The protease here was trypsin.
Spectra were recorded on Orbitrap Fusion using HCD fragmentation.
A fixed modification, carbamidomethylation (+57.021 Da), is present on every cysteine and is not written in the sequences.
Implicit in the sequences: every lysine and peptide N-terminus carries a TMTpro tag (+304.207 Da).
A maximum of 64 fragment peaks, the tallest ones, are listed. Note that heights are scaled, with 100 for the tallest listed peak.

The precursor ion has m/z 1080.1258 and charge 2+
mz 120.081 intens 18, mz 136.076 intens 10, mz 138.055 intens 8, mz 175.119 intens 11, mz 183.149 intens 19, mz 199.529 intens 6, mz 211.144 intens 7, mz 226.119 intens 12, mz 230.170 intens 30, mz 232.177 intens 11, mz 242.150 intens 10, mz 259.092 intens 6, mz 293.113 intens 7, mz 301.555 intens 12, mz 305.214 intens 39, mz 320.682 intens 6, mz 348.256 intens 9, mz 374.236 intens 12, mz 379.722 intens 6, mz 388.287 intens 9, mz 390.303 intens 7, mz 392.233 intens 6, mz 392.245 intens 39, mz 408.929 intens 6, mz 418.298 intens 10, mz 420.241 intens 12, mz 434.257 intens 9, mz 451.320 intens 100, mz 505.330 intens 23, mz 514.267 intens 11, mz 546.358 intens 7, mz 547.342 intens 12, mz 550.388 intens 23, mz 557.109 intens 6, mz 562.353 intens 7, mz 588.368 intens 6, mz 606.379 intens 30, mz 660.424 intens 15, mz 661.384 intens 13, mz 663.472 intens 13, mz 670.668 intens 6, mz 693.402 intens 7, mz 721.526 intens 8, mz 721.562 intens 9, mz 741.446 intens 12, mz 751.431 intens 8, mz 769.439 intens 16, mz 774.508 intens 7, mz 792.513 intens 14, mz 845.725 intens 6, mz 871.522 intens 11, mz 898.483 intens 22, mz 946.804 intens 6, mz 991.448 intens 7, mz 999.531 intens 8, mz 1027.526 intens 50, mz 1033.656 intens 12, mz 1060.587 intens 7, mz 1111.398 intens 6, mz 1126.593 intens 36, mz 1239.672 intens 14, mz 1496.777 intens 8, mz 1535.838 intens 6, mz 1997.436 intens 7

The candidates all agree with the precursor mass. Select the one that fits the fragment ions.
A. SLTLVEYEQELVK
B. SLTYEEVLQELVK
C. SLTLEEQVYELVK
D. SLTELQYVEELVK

The answer is B. Ion matches (b and y): 9 for A, 14 for B, 8 for C and 8 for D.

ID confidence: secure
Fragment matches: imm. Y (136.076) | int LQ (242.150) | int EE (259.092) | int YE (293.113) | whole tag (305.214) | b1 (392.245) | y1 (451.320) | b2 (505.330) | y2 (550.388) | b3-H2O (588.368) | b3 (606.379) | y3 (663.472) | a4 (741.446) | b4-H2O (751.431) | b4 (769.439) | y4-H2O (774.508) | y4 (792.513) | b5 (898.483) | a6 (999.531) | b6 (1027.526) | y6 (1033.656) | b7 (1126.593) | b8 (1239.672) | b10 (1496.777)